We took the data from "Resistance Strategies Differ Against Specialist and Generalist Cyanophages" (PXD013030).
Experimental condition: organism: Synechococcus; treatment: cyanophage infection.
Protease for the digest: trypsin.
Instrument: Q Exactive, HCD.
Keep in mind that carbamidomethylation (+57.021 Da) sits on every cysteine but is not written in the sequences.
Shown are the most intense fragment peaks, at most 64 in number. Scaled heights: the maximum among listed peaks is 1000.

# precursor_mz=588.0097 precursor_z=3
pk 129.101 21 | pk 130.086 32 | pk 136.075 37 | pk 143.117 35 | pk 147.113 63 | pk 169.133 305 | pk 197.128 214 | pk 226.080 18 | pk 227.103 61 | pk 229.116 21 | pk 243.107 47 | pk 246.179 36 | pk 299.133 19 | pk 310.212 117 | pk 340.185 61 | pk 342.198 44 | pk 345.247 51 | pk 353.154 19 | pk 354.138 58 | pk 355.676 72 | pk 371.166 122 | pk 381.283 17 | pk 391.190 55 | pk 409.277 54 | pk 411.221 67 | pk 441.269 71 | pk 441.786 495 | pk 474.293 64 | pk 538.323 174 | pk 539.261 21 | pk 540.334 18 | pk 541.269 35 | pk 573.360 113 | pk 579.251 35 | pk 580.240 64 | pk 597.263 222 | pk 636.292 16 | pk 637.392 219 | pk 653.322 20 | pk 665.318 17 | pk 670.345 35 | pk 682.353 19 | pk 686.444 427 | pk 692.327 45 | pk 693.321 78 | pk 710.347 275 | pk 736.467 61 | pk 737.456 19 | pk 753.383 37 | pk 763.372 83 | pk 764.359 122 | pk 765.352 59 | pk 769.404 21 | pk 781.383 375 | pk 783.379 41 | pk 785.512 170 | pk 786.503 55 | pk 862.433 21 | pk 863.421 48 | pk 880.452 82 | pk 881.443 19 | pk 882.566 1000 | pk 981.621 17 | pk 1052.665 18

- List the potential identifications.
  QNQPEIAVPVLVEVVK
Conf.: 99%

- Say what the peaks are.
  147.113 (y1), 246.179 (y2), 345.247 (y3), 474.293 (y4), 573.360 (y5), 686.444 (y6), 785.512 (y7), 882.566 (y8), 441.786 (y8^2), 1052.665 (y10), 243.107 (b2), 371.166 (b3), 597.263 (b5), 710.347 (b6), 781.383 (b7), 880.452 (b8), 129.101 (y1-H2O), 130.086 (y1-NH3), 226.080 (b2-NH3), 353.154 (b3-H2O), 354.138 (b3-NH3), 579.251 (b5-H2O), 580.240 (b5-NH3), 693.321 (b6-NH3), 763.372 (b7-H2O), 764.359 (b7-NH3), 862.433 (b8-H2O), 863.421 (b8-NH3), 682.353 (a6), 753.383 (a7), 169.133 (internal VP-CO), 197.128 (internal VP), 227.103 (internal PE), 229.116 (internal VE), 310.212 (internal PVL), 340.185 (internal PEI), 409.277 (internal VPVL), 411.221 (internal PEIA), 441.269 (internal VLVE), 538.323 (internal PVLVE), 637.392 (internal PVLVEV)